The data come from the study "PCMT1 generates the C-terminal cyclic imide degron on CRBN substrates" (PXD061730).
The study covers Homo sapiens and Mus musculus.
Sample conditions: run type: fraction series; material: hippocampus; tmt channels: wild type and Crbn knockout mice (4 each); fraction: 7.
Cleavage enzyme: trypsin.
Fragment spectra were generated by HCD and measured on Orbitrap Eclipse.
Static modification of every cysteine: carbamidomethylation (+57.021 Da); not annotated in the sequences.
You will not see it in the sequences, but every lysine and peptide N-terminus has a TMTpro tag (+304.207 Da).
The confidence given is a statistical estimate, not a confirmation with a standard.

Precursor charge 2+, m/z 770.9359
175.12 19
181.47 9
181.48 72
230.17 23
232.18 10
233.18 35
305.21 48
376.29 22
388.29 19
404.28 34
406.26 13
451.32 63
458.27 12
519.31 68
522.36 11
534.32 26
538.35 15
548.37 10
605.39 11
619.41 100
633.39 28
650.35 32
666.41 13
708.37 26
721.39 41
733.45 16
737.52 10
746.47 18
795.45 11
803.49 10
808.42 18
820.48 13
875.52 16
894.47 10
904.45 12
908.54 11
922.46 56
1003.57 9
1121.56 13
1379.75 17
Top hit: VDMASNPAK, secure
Monoisotopic mass: 1539.8576 Da
Mass error: -0.2 ppm
Intensity explained: 54%
Bond coverage: 8 of 8
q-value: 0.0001
From protein: Tenascin (Tnc, Q80YX1)
Position in protein: 878-886
Protein's organism: Mus musculus
Stretches of unproven order: none
Peak identities: intact tag (305.21), a1 (376.29), b1 (404.28), y1 (451.32), b2 (519.31), y2 (522.36), y3 (619.41), b3 (650.35), b4 (721.39), y4 (733.45), b5 (808.42), y5 (820.48), a6 (894.47), b6-18 (904.45), b6 (922.46)